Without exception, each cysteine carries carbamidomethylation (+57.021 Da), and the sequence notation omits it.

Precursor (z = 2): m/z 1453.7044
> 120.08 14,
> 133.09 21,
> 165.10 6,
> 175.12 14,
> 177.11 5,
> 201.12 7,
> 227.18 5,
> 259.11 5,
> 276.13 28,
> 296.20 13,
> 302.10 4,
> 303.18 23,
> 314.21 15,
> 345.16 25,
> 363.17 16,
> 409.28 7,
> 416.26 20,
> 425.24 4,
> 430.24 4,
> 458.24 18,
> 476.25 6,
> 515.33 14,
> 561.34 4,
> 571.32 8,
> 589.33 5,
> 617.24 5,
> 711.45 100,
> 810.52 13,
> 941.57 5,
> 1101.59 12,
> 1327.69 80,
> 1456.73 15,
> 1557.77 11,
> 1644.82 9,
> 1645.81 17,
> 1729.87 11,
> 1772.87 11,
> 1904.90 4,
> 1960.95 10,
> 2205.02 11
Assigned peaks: 711.45 = y7+; 1327.69 = y12+; 276.13 = b2+; 345.16 = b3-H2O+; 303.18 = y3+; 416.26 = y4+; 458.24 = b4-H2O+; 363.17 = b3+; 314.21 = int. SIL; 1456.73 = y13+; 175.12 = y1+; 120.08 = F immonium; 515.33 = y5+; 810.52 = y8+; 296.20 = int. VPV; 1101.59 = y10+; 2205.02 = y20+; 1772.87 = y16+; 1557.77 = y14+; 1960.95 = y18+; 1644.82 = y15+; 571.32 = b5-H2O+; 201.12 = int. SI; 409.28 = int. PVVL; 476.25 = b4+; 941.57 = y9+; 259.11 = b2-NH3+; 227.18 = int. IL; 617.24 = int. PECMV; 589.33 = b5+; 302.10 = int. DEG; 561.34 = a5+
Match: FQSILIDEGMQSTEPECMVPVVLGAR
ID confidence: 99%
Modifications: only the fixed ones
Formula: C125H204N32O41S3
Mass error: -2.8 ppm
Bonds covered: 19 of 25
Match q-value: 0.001

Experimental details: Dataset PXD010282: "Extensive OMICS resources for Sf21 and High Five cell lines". The study's record names Spodoptera frugiperda and Trichoplusia ni. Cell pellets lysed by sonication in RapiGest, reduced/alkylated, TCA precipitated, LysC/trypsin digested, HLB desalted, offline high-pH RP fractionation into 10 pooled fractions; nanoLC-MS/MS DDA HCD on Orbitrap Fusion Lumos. Sample details: strain: Sf21; material: cells; extract: tryptic peptides, high pH reversed-phase prefractionated; method: MaxQuant Andromeda peak list, HCD FTMS. Digest: trypsin. Where isotope peaks gave a fragment's charge, it was converted to its singly charged m/z.